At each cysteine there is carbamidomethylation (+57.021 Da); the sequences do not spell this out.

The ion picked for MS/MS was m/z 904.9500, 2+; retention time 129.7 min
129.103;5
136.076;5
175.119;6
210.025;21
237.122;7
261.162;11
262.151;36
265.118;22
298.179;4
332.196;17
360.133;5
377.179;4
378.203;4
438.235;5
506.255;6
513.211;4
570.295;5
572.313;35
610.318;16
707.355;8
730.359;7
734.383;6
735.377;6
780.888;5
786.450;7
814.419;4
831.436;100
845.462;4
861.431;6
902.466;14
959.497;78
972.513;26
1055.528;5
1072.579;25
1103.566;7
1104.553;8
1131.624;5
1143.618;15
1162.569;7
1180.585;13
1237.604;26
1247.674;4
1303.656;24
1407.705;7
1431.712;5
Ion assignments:
831.436: y(7)
959.497: y(9)
262.151: y(2)
572.313: y(11)++
1072.579: y(10)
1303.656: y(12)
265.118: b(2)
1143.618: y(11)
902.466: y(8)
261.162: internal-IF
707.355: y(13)-H2O++
237.122: a(2)
175.119: y(1)
506.255: b(4)
734.383: y(6)
570.295: internal-PPIFD
1431.712: y(13)
136.076: imm. Y
360.133: internal-QCA
814.419: y(7)-NH3
378.203: b(3)
377.179: y(3)
Proposed peptide: TYIQCALGAPPIFDSR, probability 99%
Theoretical neutral mass: 1807.8927 Da; Intensity explained: 66%; Bond coverage: 12 of 15; From protein: BPTI/Kunitz inhibitor domain-containing protein (CELE_K11D12.13, Q4R127); Location: 82-97; Observed mass: 1807.885 Da; Order not shown by the fragments: T1-Y2, P11-F13

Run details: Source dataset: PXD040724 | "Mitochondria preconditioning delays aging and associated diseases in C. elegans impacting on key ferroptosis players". Sample organism: Caenorhabditis elegans. About 4000 worms per sample lysed with a TissueLyser II, in-solution tryptic digestion, micro-SPE clean-up, LC-MS/MS on a Q Exactive. Proteolysis: trypsin. Instrument used: Q Exactive.